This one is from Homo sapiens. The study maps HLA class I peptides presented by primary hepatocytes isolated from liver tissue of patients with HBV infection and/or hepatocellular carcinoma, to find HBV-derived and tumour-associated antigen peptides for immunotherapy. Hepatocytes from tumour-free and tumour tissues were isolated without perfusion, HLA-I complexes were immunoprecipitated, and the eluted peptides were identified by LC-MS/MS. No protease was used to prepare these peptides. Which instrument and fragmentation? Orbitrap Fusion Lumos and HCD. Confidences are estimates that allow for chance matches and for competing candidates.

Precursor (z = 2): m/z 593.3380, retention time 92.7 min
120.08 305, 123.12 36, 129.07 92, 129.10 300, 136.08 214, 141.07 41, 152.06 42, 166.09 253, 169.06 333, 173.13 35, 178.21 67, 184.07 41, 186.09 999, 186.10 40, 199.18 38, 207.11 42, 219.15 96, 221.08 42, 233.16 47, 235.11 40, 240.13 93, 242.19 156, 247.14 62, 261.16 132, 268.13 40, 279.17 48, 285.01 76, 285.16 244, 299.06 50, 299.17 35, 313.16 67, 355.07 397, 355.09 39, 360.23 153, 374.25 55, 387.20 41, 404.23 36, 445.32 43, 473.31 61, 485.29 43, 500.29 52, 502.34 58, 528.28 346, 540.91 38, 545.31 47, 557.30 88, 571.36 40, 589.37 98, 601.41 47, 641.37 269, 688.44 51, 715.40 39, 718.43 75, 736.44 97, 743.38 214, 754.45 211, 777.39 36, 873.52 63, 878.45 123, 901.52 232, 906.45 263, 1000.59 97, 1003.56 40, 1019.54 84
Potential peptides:
#1 GQVFLLKSFF [99%]
Modified residues: none
Molecular formula: C60H88N12O13
Precursor mass error: +1.7 ppm
From protein: Transmembrane emp24 domain-containing protein 7 (TMED7, Q9Y3B3)
Organism: Homo sapiens
Order taken from the database: G1-Q2, K7-S8
Peak labels: 166.09 -> y1, 313.16 -> y2, 528.28 -> y4, 641.37 -> y5, 754.45 -> y6, 901.52 -> y7, 1000.59 -> y8, 186.09 -> b2, 285.16 -> b3, 545.31 -> b5, 873.52 -> b8, 736.44 -> y6-H2O, 169.06 -> b2-NH3, 268.13 -> b3-NH3, 1003.56 -> b9-NH3, 207.11 -> int(SF-CO), 219.15 -> int(VF-CO), 233.16 -> int(FL-CO), 235.11 -> int(SF), 242.19 -> int(LK), 247.14 -> int(VF), 261.16 -> int(FL), 360.23 -> int(VFL), 374.25 -> int(FLL), 473.31 -> int(VFLL), 502.34 -> int(FLLK), 120.08 -> Imm-F